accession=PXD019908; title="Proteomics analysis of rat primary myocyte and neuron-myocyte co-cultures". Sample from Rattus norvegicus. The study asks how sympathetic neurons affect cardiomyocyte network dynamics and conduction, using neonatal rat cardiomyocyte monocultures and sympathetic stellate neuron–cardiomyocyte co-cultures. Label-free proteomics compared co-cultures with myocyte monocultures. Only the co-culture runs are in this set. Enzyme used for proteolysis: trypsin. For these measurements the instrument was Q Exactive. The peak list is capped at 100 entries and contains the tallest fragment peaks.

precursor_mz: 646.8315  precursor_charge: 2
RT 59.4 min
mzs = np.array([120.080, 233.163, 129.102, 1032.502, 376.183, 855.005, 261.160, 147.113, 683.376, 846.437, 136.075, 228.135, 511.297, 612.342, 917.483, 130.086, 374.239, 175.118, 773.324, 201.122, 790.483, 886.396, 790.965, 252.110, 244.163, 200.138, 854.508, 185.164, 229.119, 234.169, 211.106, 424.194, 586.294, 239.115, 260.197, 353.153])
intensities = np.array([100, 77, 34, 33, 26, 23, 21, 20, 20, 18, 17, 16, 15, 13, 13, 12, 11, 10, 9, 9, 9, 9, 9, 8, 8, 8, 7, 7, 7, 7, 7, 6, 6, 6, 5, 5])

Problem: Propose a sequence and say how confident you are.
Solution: FLDAYATHNIK
Match confidence: very high

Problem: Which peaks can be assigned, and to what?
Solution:
120.080 imm. F
129.102 y1-H2O
130.086 y1-NH3
136.075 imm. Y
147.113 y1
200.138 NI-CO internal
201.122 LD-CO internal
228.135 NI internal
229.119 LD internal
233.163 a2
234.169 a2 13C
239.115 TH internal
252.110 HN internal
260.197 y2
261.160 b2
353.153 THN internal
374.239 y3
376.183 b3
424.194 ATHN internal
511.297 y4
612.342 y5
683.376 y6
846.437 y7
917.483 y8
1032.502 y9

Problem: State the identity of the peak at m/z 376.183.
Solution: Identity of m/z 376.183: b3 - the first 3 residues (FLD), charge 1+.